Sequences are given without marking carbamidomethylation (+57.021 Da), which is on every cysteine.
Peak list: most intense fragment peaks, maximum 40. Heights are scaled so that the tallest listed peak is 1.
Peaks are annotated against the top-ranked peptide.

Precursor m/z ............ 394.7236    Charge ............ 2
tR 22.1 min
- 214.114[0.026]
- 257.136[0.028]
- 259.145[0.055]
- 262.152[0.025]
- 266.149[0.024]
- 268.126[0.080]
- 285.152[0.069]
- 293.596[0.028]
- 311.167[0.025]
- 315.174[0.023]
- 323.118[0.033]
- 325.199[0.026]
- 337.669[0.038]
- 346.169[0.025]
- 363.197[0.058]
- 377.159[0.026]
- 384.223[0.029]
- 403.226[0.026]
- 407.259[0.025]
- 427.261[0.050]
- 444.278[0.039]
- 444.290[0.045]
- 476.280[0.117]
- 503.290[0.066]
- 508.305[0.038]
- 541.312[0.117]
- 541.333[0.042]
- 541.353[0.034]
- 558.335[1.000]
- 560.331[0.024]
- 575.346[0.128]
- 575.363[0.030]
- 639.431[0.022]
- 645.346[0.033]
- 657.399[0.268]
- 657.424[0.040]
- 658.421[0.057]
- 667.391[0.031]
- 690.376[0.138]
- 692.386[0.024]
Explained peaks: {"y4": 444.290, "y5": 558.335, "y6": 657.399, "y4-NH3": 427.261, "y5-NH3": 541.312, "internal VNGI": 384.223}
Call: MVNGIVR (confidence 0.90)
Modifications: none; Chemical formula: C33H61N11O9S; Calculated monoisotopic mass: 787.4374 Da; Error: -6.1 ppm; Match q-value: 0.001; Source protein: Transcriptional repressor NrdR (nrdR, B8H533); Position in protein: 87-93; Species: Caulobacter vibrioides; Measured neutral mass: 787.433 Da; Stretches of unproven order: G4-R7

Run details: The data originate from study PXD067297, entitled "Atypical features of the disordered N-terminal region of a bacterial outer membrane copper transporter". Species: Caulobacter vibrioides NA1000. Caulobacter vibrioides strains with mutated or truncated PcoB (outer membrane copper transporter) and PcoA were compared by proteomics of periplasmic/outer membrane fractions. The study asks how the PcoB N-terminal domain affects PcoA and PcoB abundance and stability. Digestion: trypsin. Measurements were performed with timsTOF Pro as the instrument.